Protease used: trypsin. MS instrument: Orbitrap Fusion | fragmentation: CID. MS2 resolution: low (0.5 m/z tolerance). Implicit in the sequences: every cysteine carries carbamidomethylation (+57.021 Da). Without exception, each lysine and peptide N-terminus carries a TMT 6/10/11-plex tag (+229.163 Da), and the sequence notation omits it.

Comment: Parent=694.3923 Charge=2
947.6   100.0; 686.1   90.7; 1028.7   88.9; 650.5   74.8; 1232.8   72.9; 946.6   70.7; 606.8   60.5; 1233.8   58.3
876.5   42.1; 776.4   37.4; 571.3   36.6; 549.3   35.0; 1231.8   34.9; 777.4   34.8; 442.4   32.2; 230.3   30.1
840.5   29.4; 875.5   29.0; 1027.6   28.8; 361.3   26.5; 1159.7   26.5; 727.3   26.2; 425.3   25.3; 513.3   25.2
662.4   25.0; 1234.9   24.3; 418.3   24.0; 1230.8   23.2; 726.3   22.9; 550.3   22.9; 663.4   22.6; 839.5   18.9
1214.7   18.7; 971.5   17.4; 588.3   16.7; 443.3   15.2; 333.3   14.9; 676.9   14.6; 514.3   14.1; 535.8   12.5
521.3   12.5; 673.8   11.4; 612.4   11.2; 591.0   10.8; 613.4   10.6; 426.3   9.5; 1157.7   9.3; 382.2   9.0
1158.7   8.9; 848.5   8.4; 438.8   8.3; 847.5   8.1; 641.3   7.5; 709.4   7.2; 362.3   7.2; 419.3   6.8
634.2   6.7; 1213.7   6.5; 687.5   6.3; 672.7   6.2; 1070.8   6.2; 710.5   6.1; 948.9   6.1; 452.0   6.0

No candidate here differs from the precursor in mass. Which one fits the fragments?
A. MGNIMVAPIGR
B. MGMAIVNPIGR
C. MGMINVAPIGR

C, which is MGMINVAPIGR. b and y ion matches: 11 for A, 9 for B and 15 for C.

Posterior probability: 0.99
Fragment ions: 333.3 = a1, 361.3 = b1, 362.3 = b1 iso1, 418.3 = b2, 419.3 = b2 iso1, 425.3 = y4-17, 426.3 = y4-17 iso1, 442.4 = y4, 513.3 = y5, 521.3 = a3, 549.3 = b3, 612.4 = y6, 634.2 = a4, 662.4 = b4, 709.4 = y7-17, 726.3 = y7, 776.4 = b5, 839.5 = y8, 847.5 = a6, 875.5 = b6, 946.6 = b7, 1027.6 = y10, 1213.7 = b10